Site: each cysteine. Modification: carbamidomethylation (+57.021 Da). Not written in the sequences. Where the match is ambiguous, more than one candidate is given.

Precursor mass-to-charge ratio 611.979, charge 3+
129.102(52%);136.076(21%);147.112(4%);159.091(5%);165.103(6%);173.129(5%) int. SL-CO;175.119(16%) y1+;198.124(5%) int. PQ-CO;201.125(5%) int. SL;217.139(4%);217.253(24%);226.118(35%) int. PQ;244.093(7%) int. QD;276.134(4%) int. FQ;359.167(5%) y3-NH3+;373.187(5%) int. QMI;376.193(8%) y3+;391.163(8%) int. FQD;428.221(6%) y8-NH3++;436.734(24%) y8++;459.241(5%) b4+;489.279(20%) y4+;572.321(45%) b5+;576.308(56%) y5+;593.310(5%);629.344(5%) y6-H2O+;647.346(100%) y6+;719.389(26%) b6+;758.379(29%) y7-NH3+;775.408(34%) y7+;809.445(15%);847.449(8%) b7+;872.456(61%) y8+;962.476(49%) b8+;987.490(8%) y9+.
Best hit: KAQMIFQDPQASLNSR (confidence 0.99)
PTMs: none
Elemental formula: C78H128N24O25S
Share of listed intensity explained: 81%
Bond coverage: 11 of 15
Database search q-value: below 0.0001
Protein: Oligopeptide transport ATP-binding protein OppF (oppF, P72479)
Protein positions: 91-106
Species: Streptococcus mutans
Observed mass: 1832.915 Da
Order not fixed by the main ion series: K1-M4, N14-S15

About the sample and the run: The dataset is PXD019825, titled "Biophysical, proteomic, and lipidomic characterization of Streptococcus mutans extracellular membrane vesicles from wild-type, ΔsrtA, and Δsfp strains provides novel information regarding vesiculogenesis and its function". In terms of species, the sample is from Streptococcus mutans serotype C. Recorded for this sample: material: cytoplasmic membrane; medium: Terleckyj defined medium; genotype: sfp deletion. The protease used was trypsin. Instrument used: Q Exactive HF.